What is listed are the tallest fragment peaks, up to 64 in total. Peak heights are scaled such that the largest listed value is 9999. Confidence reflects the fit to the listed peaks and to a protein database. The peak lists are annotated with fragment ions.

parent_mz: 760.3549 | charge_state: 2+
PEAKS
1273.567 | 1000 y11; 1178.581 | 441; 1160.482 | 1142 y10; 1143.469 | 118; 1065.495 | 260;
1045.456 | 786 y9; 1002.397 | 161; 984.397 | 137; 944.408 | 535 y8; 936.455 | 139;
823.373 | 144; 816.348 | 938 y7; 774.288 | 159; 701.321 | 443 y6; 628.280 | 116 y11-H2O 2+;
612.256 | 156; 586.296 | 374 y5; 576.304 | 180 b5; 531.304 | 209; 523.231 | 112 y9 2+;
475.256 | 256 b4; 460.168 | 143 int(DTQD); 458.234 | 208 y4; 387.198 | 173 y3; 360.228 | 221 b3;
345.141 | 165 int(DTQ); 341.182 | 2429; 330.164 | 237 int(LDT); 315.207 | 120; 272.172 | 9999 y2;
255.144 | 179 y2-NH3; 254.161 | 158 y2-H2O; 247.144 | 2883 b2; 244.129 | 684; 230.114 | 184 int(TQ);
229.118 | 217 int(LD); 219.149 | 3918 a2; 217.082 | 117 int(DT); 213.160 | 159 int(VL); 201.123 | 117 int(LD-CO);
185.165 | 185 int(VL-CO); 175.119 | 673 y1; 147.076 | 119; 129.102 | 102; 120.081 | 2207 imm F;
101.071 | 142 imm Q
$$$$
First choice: FVLDTQDDQADPR (confidence 0.99)
Formula: C64H98N18O25
Matched intensity: 84%
Cleavages seen: 11 of 12
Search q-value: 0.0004
From protein: Periplasmic binding family protein (C7S16_3639, A0AAW9D070)
Order not fixed by the main ion series: F1-V2

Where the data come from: Species listed for the study: Homo sapiens and Burkholderia thailandensis. Experimental condition: extract: total lysate (input); fraction: gel band 10. The digest was prepared with trypsin. Instrument used: Q Exactive.